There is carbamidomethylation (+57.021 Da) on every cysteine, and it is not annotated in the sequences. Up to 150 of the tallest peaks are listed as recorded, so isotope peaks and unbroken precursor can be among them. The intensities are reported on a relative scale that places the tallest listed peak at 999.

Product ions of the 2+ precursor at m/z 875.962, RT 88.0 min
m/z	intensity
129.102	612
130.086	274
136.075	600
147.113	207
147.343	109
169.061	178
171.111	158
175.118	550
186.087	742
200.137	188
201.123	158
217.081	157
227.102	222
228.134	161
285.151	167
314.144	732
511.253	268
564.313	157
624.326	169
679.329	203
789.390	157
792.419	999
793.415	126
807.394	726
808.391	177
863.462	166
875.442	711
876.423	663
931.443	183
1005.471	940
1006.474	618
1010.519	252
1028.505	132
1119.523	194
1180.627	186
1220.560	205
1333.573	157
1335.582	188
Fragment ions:
y7	792.419
b2	186.087
b3	314.144
y1-H2O	129.102
imm Y	136.075
y1-NH3	130.086
y4	511.253
y9	1010.519
y1	147.113
QV-CO internal	200.137
y11	1180.627
b2-NH3	169.061
y5	624.326
y8	863.462
QV internal	228.134
GI internal	171.111
IS internal	201.123
y7+i	793.415
Match: GQQVSAGIFAPAISYNK
P(correct): 0.99
Alternative assignments: -
Theoretical neutral mass: 1749.9050 Da | Bonds covered: 9 of 16 | Observed mass: 1749.909 Da | Order taken from the database: G1-Q2, V4-A6, G7-I8, P11-A12, S14-N16

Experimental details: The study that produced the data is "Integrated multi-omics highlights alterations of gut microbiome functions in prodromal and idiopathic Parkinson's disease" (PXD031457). Sample details: organism: human gut metagenome; material: feces. The protease here was trypsin. Which instrument? Q Exactive HF.